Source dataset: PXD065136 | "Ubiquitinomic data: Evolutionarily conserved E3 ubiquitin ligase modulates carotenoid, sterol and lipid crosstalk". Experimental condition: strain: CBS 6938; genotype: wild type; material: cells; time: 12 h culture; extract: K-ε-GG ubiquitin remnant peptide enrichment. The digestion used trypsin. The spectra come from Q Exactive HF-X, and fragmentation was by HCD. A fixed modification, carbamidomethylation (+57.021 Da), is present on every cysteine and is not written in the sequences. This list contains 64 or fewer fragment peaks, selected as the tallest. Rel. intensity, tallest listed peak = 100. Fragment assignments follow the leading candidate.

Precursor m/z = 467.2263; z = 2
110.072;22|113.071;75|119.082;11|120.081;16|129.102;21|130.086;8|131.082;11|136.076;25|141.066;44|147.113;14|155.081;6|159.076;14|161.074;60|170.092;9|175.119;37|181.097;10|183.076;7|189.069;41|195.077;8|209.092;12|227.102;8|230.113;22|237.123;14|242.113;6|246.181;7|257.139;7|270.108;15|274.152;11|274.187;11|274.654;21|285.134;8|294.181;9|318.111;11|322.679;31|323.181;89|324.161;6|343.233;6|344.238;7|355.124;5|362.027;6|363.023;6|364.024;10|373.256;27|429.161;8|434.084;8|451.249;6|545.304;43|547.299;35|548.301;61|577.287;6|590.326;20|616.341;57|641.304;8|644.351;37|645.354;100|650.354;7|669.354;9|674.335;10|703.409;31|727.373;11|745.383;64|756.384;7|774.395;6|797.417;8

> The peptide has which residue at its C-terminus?
Residue: arginine (R).

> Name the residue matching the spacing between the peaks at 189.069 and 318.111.
The gap equals 129.042 and corresponds to glutamate (E), which has a residue mass of 129.043.

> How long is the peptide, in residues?
The peptide is 9 residues long.

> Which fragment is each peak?
a2	161.074
y1	175.119
b2	189.069
y2	274.187
b3	318.111
y3	373.256
y5	545.304
y6	616.341
y7-H2O	727.373
y7	745.383

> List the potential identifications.
GMEAGDVVR
ID confidence: 0.99

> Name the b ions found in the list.
b2 and b3.

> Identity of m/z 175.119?
m/z 175.119: y1, the last residue (R), charge 1+.